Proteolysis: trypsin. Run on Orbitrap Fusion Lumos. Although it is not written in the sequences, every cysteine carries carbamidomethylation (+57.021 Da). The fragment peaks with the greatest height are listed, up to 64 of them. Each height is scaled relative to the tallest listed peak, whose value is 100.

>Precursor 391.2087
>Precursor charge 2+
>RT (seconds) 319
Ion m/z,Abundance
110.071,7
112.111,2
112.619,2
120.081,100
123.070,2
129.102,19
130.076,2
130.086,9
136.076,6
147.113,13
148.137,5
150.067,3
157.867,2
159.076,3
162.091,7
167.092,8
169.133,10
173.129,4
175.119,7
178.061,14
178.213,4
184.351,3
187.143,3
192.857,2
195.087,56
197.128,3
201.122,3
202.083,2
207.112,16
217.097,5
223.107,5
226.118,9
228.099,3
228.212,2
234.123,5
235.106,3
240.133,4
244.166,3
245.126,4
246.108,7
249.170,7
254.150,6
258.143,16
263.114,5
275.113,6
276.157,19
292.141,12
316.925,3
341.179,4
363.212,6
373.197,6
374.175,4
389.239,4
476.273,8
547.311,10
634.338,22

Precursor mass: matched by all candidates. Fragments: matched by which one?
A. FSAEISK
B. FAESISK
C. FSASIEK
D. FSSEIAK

Select C (FSASIEK). Matched b and y ions stand at 5 for A, 2 for B, 7 for C and 4 for D.

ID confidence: 99%
Assignments: y1 at 147.113, y2 at 276.157, y3 at 389.239, y4 at 476.273, y5 at 547.311, y6 at 634.338, b2 at 235.106, y1-H2O at 129.102, y1-NH3 at 130.086, y2-H2O at 258.143, b2-H2O at 217.097, a2 at 207.112, int. SA at 159.076, int. SI-CO at 173.129, int. SI at 201.122, int. SAS-H2O at 228.099, int. SAS at 246.108, immonium F at 120.081